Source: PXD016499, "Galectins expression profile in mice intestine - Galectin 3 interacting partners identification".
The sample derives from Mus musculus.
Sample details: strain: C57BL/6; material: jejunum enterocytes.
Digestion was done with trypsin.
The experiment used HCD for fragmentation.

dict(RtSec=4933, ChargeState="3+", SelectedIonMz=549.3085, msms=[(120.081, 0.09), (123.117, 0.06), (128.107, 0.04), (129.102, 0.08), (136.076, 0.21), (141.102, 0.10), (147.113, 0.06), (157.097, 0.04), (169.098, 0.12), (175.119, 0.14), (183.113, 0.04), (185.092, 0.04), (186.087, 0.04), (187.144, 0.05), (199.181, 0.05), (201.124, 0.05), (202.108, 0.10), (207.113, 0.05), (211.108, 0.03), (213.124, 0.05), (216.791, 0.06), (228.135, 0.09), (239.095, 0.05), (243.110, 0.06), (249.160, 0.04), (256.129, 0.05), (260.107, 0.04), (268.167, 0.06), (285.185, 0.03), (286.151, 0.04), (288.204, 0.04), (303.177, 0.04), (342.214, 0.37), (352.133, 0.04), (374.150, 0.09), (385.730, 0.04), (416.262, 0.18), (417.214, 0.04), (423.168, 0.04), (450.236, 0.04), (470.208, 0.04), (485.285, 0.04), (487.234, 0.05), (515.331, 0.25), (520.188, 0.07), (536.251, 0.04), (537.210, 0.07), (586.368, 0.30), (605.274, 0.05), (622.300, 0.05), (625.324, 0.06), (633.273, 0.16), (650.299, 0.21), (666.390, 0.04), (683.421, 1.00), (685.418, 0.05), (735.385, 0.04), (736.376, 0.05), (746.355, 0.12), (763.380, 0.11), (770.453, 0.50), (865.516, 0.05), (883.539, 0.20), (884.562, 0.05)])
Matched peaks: y(1) = 175.119 | y(2) = 303.177 | y(3) = 416.262 | y(4) = 515.331 | y(5) = 586.368 | y(6) = 683.421 | y(6)^2+ = 342.214 | y(7) = 770.453 | y(7)^2+ = 385.730 | y(8) = 883.539 | b(2) = 228.135 | b(5) = 487.234 | b(6) = 650.299 | b(7) = 763.380 | y(2)-17 = 286.151 | y(6)-17 = 666.390 | b(2)-17 = 211.108 | b(5)-17 = 470.208 | b(6)-17 = 633.273 | b(7)-17 = 746.355 | a(6) = 622.300 | a(7) = 735.385 | internal PA-28 = 141.102 | internal SP-28 = 157.097 | internal PA = 169.098 | internal LS-18 = 183.113 | internal SP = 185.092 | internal NA = 186.087 | internal LS = 201.124 | internal NAG = 243.110 | internal SPA = 256.129 | internal AGM = 260.107 | internal PAV = 268.167 | internal GMY = 352.133 | internal NAGM = 374.150 | internal AGMY = 423.168 | Imm-Y = 136.076
Hits:
1. INAGMYILSPAVLQR [0.99]
Error: +0.9 ppm | Bond coverage: 11 of 14 | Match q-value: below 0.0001 | Organism: Mus musculus | Order not fixed by the main ion series: I1-N2, A3-M5